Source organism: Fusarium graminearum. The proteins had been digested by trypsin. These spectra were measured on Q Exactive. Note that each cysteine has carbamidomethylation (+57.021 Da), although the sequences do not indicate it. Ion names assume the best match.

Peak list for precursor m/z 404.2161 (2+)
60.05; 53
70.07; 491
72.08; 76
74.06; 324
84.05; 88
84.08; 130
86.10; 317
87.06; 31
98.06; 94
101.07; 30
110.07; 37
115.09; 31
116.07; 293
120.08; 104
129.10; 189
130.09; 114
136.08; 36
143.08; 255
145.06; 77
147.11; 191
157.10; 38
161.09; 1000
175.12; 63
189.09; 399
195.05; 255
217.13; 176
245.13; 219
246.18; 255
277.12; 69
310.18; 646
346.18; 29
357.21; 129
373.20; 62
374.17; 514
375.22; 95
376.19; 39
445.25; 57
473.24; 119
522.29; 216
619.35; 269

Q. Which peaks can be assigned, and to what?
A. y1 (147.11), y2 (246.18), y3 (375.22), y4 (522.29), y5 (619.35), y5++ (310.18), b2 (189.09), y1-H2O (129.10), y1-NH3 (130.09), y3-H2O (357.21), a1 (74.06), a2 (161.09), int PF-CO (217.13), int PF (245.13), int FE (277.12), int PFE (374.17), int FEV (376.19), int PFEV (473.24), imm. S (60.05), imm. P (70.07), imm. V (72.08), imm. E-H2O (84.05), imm. K-NH3 (84.08), imm. F (120.08)

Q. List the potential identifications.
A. TSPFEVK - very strong, 99%